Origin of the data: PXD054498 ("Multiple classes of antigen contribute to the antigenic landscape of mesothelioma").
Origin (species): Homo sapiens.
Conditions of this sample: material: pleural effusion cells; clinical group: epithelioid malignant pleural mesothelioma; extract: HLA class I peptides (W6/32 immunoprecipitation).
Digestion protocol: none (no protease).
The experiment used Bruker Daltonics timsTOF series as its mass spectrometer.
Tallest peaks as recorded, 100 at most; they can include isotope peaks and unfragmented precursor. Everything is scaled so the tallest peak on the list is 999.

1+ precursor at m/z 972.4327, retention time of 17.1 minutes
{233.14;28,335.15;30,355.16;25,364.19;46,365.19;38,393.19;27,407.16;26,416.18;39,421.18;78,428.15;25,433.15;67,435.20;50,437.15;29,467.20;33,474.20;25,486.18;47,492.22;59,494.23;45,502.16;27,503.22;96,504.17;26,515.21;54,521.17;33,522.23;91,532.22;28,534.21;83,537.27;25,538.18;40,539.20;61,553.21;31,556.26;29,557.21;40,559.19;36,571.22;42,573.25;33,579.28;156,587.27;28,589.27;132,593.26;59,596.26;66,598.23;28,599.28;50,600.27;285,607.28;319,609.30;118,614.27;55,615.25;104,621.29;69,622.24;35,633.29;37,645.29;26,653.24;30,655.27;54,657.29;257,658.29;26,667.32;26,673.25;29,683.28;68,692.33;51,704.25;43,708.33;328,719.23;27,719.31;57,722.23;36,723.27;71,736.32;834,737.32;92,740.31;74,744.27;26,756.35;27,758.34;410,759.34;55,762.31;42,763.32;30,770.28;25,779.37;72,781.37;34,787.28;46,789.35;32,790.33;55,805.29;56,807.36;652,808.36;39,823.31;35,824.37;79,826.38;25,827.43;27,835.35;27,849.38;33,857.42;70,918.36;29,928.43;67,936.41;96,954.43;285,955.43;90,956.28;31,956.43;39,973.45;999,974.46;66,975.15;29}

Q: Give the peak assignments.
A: 503.22 y4; 600.27 y5; 657.29 y6; 758.34 y7; 857.42 y8; 607.28 b6; 736.32 b7; 807.36 b8; 355.16 b4-18; 589.27 b6-18; 789.35 b8-18; 579.28 a6; 708.33 a7; 779.37 a8; 954.43 p-18; 393.19 internal TGPH; 421.18 internal GPHE; 435.20 internal PHEA; 658.29 y6 M+1; 737.32 b7 M+1; 759.34 y7 M+1; 808.36 b8 M+1; 955.43 p-18 M+1; 956.43 p-18 M+2

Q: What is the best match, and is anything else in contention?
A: DVTGPHEAF, probability 99%

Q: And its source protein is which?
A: Zinc finger protein with KRAB and SCAN domains 2 (ZKSCAN2, Q63HK3), residues 55 to 63.

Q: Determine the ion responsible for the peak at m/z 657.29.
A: The peak at m/z 657.29 belongs to y6, i.e. the last 6 residues (GPHEAF), charge 1+.